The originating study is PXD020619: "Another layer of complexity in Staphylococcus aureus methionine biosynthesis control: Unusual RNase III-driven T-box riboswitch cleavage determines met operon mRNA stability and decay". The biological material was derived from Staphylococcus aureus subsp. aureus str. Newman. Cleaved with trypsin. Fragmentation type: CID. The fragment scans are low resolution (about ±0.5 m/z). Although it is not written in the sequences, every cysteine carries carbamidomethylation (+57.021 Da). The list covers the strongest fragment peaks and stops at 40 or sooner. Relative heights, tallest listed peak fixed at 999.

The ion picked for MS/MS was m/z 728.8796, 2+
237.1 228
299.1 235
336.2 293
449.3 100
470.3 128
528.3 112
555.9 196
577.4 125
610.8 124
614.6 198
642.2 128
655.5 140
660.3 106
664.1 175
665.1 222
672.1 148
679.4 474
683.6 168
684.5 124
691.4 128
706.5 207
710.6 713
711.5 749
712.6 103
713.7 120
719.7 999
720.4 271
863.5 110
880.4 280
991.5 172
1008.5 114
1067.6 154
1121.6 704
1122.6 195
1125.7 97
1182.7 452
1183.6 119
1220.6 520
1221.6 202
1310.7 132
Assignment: VHVLQNNFDDKK [very strong]
Molecular formula: C64H101N19O20
Calculated monoisotopic mass: 1455.7470 Da
Explained intensity: 55%
Backbone bonds with an ion: 9 of 11
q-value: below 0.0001
Protein: Uncharacterized protein (NWMN_1497, A0A0H3K8F9)
Species: Staphylococcus aureus
Observed mass: 1455.745 Da
Assignments:
  237.1 b2
  336.2 b3
  449.3 b4
  577.4 b5
  610.8 y10^2
  679.4 y11^2
  691.4 b6
  719.7 p-H2O^2
  880.4 y7
  991.5 y8-NH3
  1008.5 y8
  1067.6 b9
  1121.6 y9
  1122.6 y9+i
  1182.7 b10
  1183.6 b10+i
  1220.6 y10
  1221.6 y10+i
  1310.7 b11